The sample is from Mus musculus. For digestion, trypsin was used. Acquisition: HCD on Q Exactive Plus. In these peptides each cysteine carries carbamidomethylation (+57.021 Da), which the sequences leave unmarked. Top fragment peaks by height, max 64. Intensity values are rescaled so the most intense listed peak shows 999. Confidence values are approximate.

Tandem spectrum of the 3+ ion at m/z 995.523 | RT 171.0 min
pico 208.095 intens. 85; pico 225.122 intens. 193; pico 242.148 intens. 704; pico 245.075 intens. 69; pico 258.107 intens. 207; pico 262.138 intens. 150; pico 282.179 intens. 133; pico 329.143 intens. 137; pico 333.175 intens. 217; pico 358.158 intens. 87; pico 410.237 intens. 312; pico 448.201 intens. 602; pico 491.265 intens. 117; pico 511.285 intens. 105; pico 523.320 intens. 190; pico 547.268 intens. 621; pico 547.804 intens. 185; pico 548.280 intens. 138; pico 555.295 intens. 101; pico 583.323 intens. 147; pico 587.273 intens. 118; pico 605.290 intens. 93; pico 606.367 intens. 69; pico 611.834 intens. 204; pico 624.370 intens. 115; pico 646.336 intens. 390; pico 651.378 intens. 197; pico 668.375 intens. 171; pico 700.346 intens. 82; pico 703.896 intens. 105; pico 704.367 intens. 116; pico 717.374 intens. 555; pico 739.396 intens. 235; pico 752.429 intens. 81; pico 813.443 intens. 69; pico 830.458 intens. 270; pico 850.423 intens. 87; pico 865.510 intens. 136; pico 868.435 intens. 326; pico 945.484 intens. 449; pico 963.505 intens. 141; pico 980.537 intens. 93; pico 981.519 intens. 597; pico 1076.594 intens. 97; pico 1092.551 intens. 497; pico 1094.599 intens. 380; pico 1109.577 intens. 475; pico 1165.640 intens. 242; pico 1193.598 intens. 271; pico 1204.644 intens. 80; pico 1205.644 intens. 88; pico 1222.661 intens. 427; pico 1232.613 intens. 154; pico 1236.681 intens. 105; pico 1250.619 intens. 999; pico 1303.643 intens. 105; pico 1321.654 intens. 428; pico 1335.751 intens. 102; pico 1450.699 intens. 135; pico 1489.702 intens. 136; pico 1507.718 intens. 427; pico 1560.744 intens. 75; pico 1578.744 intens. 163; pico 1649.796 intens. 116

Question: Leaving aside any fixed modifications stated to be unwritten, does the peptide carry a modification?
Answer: No, none to report.

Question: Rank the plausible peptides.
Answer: LQPALQTLDELLAAGEAGTFDIAVVDADK
Certainty: firm

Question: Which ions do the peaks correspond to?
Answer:
ion	m/z
b2-NH3	225.122
b2	242.148
DE internal	245.075
AGE internal	258.107
y2	262.138
PAL internal	282.179
AAGE internal	329.143
y3	333.175
LDE internal	358.158
b4	410.237
y4	448.201
PALQT internal	511.285
b5	523.320
y5	547.268
PALQTL internal	624.370
y6	646.336
b6	651.378
y7-NH3	700.346
y7	717.374
b7	752.429
y8	830.458
b8	865.510
y9	945.484
b9-NH3	963.505
b9	980.537
y10	1092.551
b10	1109.577
y11	1193.598
b11-H2O	1204.644
b11-NH3	1205.644
b11	1222.661
y12-H2O	1232.613
y12	1250.619
y13-H2O	1303.643
y13	1321.654
b12	1335.751
y14	1450.699
y15-H2O	1489.702
y15	1507.718
y16-H2O	1560.744
y16	1578.744
y17	1649.796